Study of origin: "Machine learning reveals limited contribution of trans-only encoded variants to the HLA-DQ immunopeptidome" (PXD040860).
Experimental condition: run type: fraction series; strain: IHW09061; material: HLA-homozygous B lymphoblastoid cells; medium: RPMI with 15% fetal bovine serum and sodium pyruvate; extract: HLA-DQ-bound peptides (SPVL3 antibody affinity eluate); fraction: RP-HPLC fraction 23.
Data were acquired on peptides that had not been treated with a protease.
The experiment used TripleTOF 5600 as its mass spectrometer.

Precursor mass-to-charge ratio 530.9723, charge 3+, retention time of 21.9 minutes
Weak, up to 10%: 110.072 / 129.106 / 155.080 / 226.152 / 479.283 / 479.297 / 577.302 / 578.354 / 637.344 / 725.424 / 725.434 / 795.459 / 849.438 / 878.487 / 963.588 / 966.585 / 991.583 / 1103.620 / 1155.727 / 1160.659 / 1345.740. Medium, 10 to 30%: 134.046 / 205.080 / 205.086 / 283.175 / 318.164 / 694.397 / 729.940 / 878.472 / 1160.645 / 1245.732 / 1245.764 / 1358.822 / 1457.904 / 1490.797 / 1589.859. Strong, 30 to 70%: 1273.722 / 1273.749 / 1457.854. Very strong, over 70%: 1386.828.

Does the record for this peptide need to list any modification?
None.

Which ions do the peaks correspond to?
134.046 y1+ | 205.080 y2+ | 318.164 y3+ | 155.080 b2+ | 283.175 b3+ | 479.297 b5+ | 725.434 b7+ | 966.585 b9+ | 1103.620 b10+ | 1160.659 b11+ | 1273.749 b12+ | 1386.828 b13+ | 1457.854 b14+ | 849.438 y8-NH3+ | 1358.822 a13+ | 110.072 imm. H

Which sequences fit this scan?
GPKPVVFLQHGLLAD
P(correct): 99%
Competing matches: none

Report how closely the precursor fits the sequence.
With a calculated m/z of 530.9716, the error comes to +1.3 ppm.